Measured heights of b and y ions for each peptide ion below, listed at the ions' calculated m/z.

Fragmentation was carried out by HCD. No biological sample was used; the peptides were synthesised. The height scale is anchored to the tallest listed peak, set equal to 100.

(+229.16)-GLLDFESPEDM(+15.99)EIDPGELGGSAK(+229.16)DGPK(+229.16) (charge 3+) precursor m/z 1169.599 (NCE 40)
287.192; 16.0 "b1"
376.276; 17.0 "y1"
400.276; 29.0 "b2"
473.328; 13.0 "y2"
501.821; 3.0 "y5^2"
513.360; 22.0 "b3"
530.350; 81.0 "y3"
537.340; 3.0 "y6^2"
580.856; 2.0 "y7^2"
609.366; 4.0 "y8^2"
628.387; 100.0 "b4"
637.877; 8.0 "y9^2"
645.377; 12.0 "y4"
694.419; 9.0 "y10^2"
758.940; 3.0 "y11^2"
775.455; 26.0 "b5"
787.451; 2.0 "y12^2"
835.978; 47.0 "y13^2"
893.491; 2.0 "y14^2"
904.498; 55.0 "b6"
950.033; 1.0 "y15^2"
991.530; 47.0 "b7"
1002.635; 6.0 "y5"
1073.672; 5.0 "y6"
1088.583; 1.0 "b8"
1160.704; 3.0 "y7"
1217.625; 9.0 "b9"
1274.747; 13.0 "y9"
1332.652; 14.0 "b10"
1387.831; 4.0 "y10"
1573.895; 1.0 "y12"
1670.948; 8.0 "y13"

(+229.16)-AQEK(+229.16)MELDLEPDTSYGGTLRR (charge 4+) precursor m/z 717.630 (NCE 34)
175.119; 20.0 "y1"
301.207; 7.0 "b1"
411.733; 4.0 "y7^2"
429.266; 3.0 "b2"
455.249; 6.0 "y8^2"
458.287; 5.0 "b4^2"
505.773; 97.0 "y9^2"
523.807; 4.0 "b5^2"
588.328; 24.0 "b6^2"
611.812; 59.0 "y11^2"
644.870; 9.0 "b7^2"
659.395; 4.0 "y6"
702.384; 93.0 "b8^2"
732.876; 29.0 "y13^2"
758.926; 24.0 "b9^2"
790.389; 3.0 "y14^2"
823.447; 100.0 "b10^2"
846.931; 8.0 "y15^2"
898.467; 15.0 "b20^3"
929.487; 36.0 "b12^2"

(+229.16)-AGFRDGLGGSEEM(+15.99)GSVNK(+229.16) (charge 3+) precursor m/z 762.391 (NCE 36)
301.207; 16.7 "b1"
331.203; 8.3 "b4^2"
376.276; 50.0 "y1"
388.716; 66.7 "b5^2"
490.319; 100.0 "y2"
574.307; 16.7 "b10^2"
589.387; 50.0 "y3"
638.828; 58.3 "b11^2"
676.419; 33.3 "y4"
703.349; 91.7 "b12^2"
733.441; 83.3 "y5"
776.425; 16.7 "b5"
776.867; 8.3 "b13^2"
848.894; 8.3 "b15^2"
880.476; 8.3 "y6"
946.531; 16.7 "b7"
1276.648; 8.3 "b11"
1405.691; 16.7 "b12"

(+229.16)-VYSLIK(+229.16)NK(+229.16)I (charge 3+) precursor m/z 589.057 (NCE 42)
329.239; 100.0 "b1"
480.834; 22.0 "y4^2"
489.360; 29.0 "y2"
492.302; 42.0 "b2"
537.376; 14.0 "y5^2"
579.334; 60.0 "b3"
581.884; 14.0 "b6^2"
593.918; 17.0 "y6^2"
603.403; 51.0 "y3"
637.434; 33.0 "y7^2"
638.905; 14.0 "b7^2"
692.418; 57.0 "b4"
718.966; 78.0 "y8^2"
960.661; 19.0 "y4"
1073.745; 12.0 "y5"
1436.924; 10.0 "y8"

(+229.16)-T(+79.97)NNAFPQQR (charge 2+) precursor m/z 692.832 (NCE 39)
175.119; 81.0 "y1"
303.178; 24.0 "y2"
411.184; 20.0 "b1"
431.236; 4.0 "y3"
525.227; 3.0 "b2"
528.289; 100.0 "y4"
639.270; 10.0 "b3"
675.357; 36.0 "y5"
710.307; 18.0 "b4"
746.394; 22.0 "y6"
857.376; 22.0 "b5"
860.437; 17.0 "y7"
974.480; 45.0 "y8"

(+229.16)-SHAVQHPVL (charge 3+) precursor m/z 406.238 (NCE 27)
132.102; 5.0 "y1"
227.634; 27.0 "b2^2"
231.170; 5.0 "y2"
263.153; 16.0 "b3^2"
312.687; 7.0 "b4^2"
317.202; 3.0 "b1"
328.223; 18.0 "y3"
376.716; 28.0 "b5^2"
445.246; 100.0 "b6^2"
454.261; 26.0 "b2"
465.282; 3.0 "y4"
493.772; 4.0 "b7^2"
525.298; 13.0 "b3"
543.306; 4.0 "b8^2"
593.341; 3.0 "y5"
624.367; 16.0 "b4"
692.409; 4.0 "y6"
752.425; 43.0 "b5"
763.446; 2.0 "y7"

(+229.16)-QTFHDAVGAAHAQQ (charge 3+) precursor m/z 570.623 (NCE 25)
147.076; 15.4 "y1"
275.135; 7.7 "y2"
346.172; 3.8 "y3"
372.206; 30.8 "b4^2"
429.719; 92.3 "b5^2"
459.276; 7.7 "b2"
465.238; 100.0 "b6^2"
483.231; 7.7 "y4"
514.772; 42.3 "b7^2"
543.282; 15.4 "b8^2"
552.763; 7.7 "y11^2"
554.268; 7.7 "y5"
578.801; 11.5 "b9^2"
606.345; 26.9 "b3"
614.320; 19.2 "b10^2"
625.305; 3.8 "y6"
682.327; 46.1 "y7"
682.849; 19.2 "b11^2"
718.368; 15.4 "b12^2"
781.395; 19.2 "y8"
782.397; 23.1 "b13^2"
852.432; 15.4 "y9"
967.459; 11.5 "y10"
1227.632; 3.8 "b10"